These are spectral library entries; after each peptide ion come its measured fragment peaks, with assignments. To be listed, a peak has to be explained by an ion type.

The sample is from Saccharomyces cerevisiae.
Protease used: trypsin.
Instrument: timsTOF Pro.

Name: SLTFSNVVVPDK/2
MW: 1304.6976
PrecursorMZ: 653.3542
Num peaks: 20
262.139 5 y2
301.148 4 int. SNV
302.170 7 b3
349.150 5 int. FSN
359.191 100 y3
431.231 7 b4-18
458.261 32 y4
518.260 8 b5-18
536.269 7 b5
553.301 13 y10^2+
557.327 15 y5
731.375 15 b7-18
749.382 8 b7
770.438 26 y7
830.443 8 b8-18
848.449 4 b8
857.469 27 y8
1004.543 8 y9
1088.568 8 y10-17
1105.581 15 y10
Assignment confidence: very high, 99%

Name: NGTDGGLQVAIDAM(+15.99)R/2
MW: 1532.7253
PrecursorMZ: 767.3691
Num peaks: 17
370.134 5 b4-18
393.190 7 y3
508.214 18 y4
597.261 4 b7-18
621.301 15 y5
628.340 8 y6-64
692.334 22 y6
701.342 4 y14-18^2+
710.346 11 y14^2+
725.309 4 b8-18
727.409 10 y7-64
735.366 11 parent-64^2+
743.339 17 b8
791.409 7 y7
919.456 5 y8
1089.582 4 y10
1533.731 100 parent
Assignment confidence: very high, 99%